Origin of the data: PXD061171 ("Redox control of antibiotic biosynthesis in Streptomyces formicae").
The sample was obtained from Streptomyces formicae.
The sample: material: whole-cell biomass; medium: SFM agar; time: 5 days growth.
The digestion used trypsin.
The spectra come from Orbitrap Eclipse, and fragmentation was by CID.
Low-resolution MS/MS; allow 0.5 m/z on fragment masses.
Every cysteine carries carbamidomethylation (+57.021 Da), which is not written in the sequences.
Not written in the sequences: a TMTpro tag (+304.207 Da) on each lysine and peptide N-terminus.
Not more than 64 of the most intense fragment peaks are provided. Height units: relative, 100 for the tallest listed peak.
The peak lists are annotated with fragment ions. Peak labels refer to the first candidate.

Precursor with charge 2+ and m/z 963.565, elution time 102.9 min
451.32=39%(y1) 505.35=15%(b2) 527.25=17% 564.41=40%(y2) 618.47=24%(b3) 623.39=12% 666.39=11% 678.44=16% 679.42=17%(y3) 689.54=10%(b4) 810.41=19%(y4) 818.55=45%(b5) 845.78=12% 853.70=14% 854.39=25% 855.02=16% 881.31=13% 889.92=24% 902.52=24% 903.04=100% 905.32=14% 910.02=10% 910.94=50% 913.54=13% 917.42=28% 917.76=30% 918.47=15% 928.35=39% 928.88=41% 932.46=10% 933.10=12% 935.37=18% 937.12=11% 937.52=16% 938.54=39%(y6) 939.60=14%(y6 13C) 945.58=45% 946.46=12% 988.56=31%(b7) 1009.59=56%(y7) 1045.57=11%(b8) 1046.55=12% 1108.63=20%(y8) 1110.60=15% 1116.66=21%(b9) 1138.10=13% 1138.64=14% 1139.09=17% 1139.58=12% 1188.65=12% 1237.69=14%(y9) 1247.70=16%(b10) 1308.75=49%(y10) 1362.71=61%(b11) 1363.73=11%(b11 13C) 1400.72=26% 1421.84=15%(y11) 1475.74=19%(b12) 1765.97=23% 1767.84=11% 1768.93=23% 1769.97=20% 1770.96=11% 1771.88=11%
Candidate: SLIAEVAGAMDIK
How sure: near certain
Mods: only the fixed ones
Molecular formula: C73[13C]14H150N16[15N]4O25S
Calculated mass: 1925.1153 Da
From protein: Phosphoribosyl isomerase A (priA, A0A291Q6C7)
Position in protein: 65-77